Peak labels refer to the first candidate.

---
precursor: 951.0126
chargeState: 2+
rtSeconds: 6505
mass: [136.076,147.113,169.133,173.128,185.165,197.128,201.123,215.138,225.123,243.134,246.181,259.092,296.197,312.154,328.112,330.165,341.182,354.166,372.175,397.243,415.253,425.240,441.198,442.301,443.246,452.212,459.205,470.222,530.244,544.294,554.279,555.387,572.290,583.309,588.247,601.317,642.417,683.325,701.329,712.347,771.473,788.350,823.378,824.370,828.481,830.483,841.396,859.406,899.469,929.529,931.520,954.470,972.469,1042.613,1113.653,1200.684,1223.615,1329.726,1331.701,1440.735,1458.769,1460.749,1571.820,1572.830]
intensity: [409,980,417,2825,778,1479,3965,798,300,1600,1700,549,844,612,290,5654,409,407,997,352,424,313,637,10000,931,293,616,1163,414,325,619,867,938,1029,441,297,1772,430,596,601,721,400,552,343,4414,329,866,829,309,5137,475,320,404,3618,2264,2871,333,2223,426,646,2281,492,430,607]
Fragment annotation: 147.113 y1 +K, 246.181 y2 +V, 442.301 y4 +PV, 555.387 y5 +L, 642.417 y6 +S, 828.481 y8 +GE, 929.529 y9 +T, 1042.613 y10 +L, 1113.653 y11 +A, 1200.684 y12 +S, 1329.726 y13 +E, 1458.769 y14 +E, 201.123 b2 +SL, 330.165 b3 +E, 443.246 b4 +I, 572.290 b5 +E, 701.329 b6 +E, 859.406 b8 +SA, 312.154 b3-H2O, 425.240 b4-H2O, 554.279 b5-H2O, 683.325 b6-H2O, 841.396 b8-H2O, 954.470 b9-H2O, 173.128 a2, 415.253 a4, 544.294 a5, 169.133 internal-PV-CO, 197.128 internal-PV, 215.138 internal-LT, 225.123 internal-LE-H2O, 243.134 internal-LE, 259.092 internal-EE, 296.197 internal-PVV, 354.166 internal-EIE-H2O, 372.175 internal-EIE, 397.243 internal-SLPV, 459.205 internal-IEES
Best match: SLEIEESALTGESLPVVK
Match confidence: 0.99
Other contenders: -
Modifications: none | Chemical formula: C83H141N19O31 | Mass error: +3.4 ppm | Intensity explained: 83% | Cleavages seen: 14 of 17 | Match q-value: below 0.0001 | From protein: P-type calcium transport ATPase (BATR1942_05620, A0ABN3ZBE9) | Position in protein: 157-174 | Species: Bacillus atrophaeus | Order not fixed by the main ion series: S1-L2, G11-E12, P15-V16

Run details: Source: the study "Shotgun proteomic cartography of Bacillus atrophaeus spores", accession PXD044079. The sample under study is from Bacillus atrophaeus ATCC 9372. Conditions of this sample: strain: ATCC 9372; material: spores; extract: SDS-PAGE single band, trypsin digest. Digestion was done with trypsin. Instrument for these spectra: Q Exactive HF.